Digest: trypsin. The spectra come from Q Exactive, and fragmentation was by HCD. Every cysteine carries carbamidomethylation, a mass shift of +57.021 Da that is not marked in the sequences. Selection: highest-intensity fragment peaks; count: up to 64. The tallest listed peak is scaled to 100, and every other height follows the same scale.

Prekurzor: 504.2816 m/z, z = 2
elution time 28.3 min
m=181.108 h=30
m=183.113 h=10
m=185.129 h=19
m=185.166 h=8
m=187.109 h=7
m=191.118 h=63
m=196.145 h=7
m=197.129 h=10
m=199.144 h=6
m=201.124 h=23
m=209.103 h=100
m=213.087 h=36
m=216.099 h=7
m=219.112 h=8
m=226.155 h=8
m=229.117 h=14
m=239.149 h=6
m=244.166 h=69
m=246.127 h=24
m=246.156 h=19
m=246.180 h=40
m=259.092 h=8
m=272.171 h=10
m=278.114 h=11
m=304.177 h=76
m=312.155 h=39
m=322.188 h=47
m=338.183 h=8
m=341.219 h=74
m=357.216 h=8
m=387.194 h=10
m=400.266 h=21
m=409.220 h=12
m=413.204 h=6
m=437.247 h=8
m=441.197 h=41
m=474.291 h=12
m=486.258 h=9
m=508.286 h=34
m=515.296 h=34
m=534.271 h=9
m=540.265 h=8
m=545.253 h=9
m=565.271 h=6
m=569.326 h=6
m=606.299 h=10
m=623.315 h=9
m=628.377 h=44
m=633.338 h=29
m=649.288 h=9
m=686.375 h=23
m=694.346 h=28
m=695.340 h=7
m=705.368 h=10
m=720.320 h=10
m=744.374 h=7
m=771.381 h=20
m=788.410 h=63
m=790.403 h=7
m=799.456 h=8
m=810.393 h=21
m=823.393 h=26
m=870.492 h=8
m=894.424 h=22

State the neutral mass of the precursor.
Mass (neutral) 1006.549 Da, computed as (m/z − 1.00728) × 2.

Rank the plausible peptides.
HALPDVEVK
Certainty: 0.99

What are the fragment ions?
246.180 (y2+ +VK), 474.291 (y4+ +VE), 686.375 (y6+ +PD), 799.456 (y7+ +L), 870.492 (y8+ +A), 209.103 (b2+ +HA), 322.188 (b3+ +L), 534.271 (b5+ +PD), 633.338 (b6+ +V), 357.216 (y3-H2O+), 304.177 (b3-H2O+), 744.374 (b7-H2O+), 181.108 (a2+), 312.155 (int. PDV), 441.197 (int. PDVE), 540.265 (int. PDVEV)
Probably co-isolated: AFCLDRPK (2+), giving 219.112 (b2+), 244.166 (y2+), 400.266 (y3+), 515.296 (y4+), 628.377 (y5+), 788.410 (y6+)